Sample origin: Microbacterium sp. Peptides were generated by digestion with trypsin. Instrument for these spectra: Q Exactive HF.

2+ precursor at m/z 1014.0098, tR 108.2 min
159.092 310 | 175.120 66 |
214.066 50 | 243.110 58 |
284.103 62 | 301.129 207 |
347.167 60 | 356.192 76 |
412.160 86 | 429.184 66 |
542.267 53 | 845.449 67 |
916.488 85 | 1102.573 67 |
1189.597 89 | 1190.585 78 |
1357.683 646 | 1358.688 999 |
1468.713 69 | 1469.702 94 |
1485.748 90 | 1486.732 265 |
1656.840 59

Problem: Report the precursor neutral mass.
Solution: 2026.005 Da, obtained as 2 × (m/z − 1.00728).

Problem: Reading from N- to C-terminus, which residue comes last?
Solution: Arginine, i.e. R.

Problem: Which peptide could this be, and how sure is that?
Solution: WNAGIQPASWAANSLLGDR (0.99)

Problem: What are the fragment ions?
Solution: 175.120 y1 | 347.167 y3 | 845.449 y8 | 916.488 y9 | 1102.573 y10 | 1189.597 y11 | 1357.683 y13 | 1485.748 y14 | 301.129 b2 | 429.184 b4 | 542.267 b5 | 1468.713 y14-NH3 | 284.103 b2-NH3 | 412.160 b4-NH3 | 243.110 internal NAG | 356.192 internal NAGI | 159.092 imm. W | 1358.688 y13 M+1